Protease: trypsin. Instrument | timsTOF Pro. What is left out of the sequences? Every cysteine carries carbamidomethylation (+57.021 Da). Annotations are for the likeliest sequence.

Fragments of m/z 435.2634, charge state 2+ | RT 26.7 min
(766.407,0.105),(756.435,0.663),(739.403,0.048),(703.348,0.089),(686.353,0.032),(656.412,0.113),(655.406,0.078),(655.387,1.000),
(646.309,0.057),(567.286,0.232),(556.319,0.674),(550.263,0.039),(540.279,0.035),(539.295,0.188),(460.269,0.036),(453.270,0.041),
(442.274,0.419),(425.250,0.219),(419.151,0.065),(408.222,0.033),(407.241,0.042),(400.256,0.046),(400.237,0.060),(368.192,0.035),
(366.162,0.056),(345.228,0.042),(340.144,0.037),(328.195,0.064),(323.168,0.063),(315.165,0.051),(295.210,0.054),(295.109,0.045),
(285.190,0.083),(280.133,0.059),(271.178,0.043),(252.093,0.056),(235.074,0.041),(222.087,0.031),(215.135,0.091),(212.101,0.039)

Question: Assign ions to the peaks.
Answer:
mz,ion
212.101,internal NP
215.135,b2
271.178,y2-17
315.165,internal TVN
328.195,y6(2+)
345.228,y3
368.192,internal VNPG
425.250,y4-17
442.274,y4
539.295,y5-17
556.319,y5
655.387,y6
739.403,y7-17
756.435,y7

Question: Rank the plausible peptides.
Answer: LTVNPGLR
Probability: 99%

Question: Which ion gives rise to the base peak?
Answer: At m/z 655.387 the ion is y6, which denotes the last 6 residues (VNPGLR), charge 1+.